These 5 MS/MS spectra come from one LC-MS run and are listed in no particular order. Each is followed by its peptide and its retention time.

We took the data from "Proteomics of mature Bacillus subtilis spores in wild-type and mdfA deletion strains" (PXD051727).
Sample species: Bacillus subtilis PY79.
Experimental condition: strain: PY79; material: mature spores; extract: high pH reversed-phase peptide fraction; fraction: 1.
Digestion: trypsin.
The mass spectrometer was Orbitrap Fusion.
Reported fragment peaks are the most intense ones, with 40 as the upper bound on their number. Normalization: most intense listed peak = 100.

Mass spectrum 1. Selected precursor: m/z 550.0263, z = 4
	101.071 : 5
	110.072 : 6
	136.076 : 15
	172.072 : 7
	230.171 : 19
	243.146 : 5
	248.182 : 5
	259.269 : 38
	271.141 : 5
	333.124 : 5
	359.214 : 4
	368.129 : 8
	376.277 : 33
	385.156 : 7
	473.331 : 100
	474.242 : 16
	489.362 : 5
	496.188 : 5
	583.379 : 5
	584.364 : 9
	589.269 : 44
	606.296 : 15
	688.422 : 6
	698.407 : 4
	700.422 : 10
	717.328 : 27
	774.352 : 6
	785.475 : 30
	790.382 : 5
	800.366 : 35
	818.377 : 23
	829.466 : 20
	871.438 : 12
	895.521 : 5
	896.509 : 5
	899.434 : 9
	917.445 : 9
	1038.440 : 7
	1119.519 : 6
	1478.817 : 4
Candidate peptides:
#1 (+229.16)-EDN(+0.98)QTVYGM(+15.99)QPSQPK(+229.16) (confidence 98%)
Peaks accounted for:
376.277  y1
473.331  y2
688.422  y4
785.475  y5
359.214  b1
474.242  b2
589.269  b3
717.328  b4
818.377  b5
917.445  b6
583.379  y3-H2O
584.364  y3-NH3
895.521  y6-H2O
896.509  y6-NH3
800.366  b5-H2O
899.434  b6-H2O
1119.519  b8-H2O
790.382  a5
333.124  internal GM(+15.99)Q
368.129  internal YGM(+15.99)
496.188  internal YGM(+15.99)Q
101.071  imm Q
136.076  imm Y
230.171  whole tag
Retention time: 33.2 min

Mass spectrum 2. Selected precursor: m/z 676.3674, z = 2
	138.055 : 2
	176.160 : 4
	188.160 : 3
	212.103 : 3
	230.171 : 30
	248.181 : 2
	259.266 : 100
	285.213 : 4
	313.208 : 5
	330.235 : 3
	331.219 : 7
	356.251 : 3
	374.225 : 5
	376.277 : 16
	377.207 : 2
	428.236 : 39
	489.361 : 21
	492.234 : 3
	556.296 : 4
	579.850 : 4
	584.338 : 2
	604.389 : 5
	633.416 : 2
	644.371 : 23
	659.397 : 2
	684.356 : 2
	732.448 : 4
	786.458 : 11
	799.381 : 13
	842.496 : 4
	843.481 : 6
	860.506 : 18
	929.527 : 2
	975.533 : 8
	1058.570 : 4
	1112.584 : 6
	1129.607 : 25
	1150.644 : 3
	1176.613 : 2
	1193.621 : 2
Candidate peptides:
#1 (+229.16)-M(+15.99)N(+0.98)QQDIK(+229.16) (confidence 99%)
Peaks accounted for:
376.277  y1
489.361  y2
604.389  y3
732.448  y4
860.506  y5
975.533  y6
377.207  b1
492.234  b2
842.496  y5-H2O
843.481  y5-NH3
428.236  b2-CH4SO
556.296  b3-CH4SO
684.356  b4-CH4SO
799.381  b5-CH4SO
644.371  prec-CH4SO^2+
230.171  whole tag
Retention time: 23.2 min

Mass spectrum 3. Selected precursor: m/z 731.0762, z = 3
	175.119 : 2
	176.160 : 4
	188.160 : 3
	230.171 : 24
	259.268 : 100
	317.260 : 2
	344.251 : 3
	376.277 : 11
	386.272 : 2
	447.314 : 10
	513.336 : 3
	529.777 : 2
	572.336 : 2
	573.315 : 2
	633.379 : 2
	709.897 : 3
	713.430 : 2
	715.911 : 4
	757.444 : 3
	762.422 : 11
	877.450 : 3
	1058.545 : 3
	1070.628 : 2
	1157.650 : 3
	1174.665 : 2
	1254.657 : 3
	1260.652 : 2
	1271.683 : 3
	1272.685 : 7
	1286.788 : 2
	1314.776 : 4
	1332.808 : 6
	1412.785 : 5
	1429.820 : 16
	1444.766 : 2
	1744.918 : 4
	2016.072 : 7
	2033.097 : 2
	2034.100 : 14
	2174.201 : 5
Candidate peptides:
#1 (+229.16)-RLEEAK(+229.16)EN(+0.98)EADAK(+229.16) (confidence 99%)
Peaks accounted for:
376.277  y1
447.314  y2
633.379  y4
762.422  y5
877.450  y6
386.272  b1
757.444  b4
1314.776  b7
1429.820  b8
1744.918  b11
1412.785  b8-NH3
1286.788  a7
230.171  whole tag
Retention time: 29.2 min

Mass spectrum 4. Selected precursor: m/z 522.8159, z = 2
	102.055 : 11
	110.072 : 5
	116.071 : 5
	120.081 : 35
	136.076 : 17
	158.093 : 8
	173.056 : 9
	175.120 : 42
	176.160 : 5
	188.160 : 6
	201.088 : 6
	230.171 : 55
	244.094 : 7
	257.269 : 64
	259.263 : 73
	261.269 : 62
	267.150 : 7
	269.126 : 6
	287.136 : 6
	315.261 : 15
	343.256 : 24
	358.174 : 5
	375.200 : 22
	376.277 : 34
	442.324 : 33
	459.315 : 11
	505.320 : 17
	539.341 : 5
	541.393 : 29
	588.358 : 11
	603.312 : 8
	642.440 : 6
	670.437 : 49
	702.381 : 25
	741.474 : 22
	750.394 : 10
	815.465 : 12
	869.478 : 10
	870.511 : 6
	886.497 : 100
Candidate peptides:
#1 (+229.16)-IVVQ(+0.98)AER (confidence 99%)
Peaks accounted for:
175.120  y1
375.200  y3
603.312  y5
702.381  y6
343.256  b1
442.324  b2
541.393  b3
670.437  b4
741.474  b5
870.511  b6
158.093  y1-NH3
287.136  y2-NH3
358.174  y3-NH3
315.261  a1
642.440  a4
102.055  imm E
230.171  whole tag
Retention time: 34.0 min

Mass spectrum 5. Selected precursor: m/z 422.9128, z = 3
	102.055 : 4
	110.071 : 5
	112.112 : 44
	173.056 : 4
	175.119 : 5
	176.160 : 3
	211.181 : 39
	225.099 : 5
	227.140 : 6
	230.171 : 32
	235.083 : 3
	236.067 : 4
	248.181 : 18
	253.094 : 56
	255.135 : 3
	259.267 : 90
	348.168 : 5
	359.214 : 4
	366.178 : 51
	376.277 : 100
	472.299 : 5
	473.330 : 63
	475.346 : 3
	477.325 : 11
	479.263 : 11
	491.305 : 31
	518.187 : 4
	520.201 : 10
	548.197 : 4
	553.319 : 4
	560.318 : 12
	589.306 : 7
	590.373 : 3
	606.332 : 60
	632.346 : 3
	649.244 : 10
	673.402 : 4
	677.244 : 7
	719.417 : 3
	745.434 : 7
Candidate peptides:
#1 DHIIISDPK(+229.16) (confidence 99%)
Peaks accounted for:
376.277  y1
473.330  y2
253.094  b2
366.178  b3
479.263  b4
235.083  b2-H2O
348.168  b3-H2O
225.099  a2
110.071  imm H
230.171  whole tag
Retention time: 36.6 min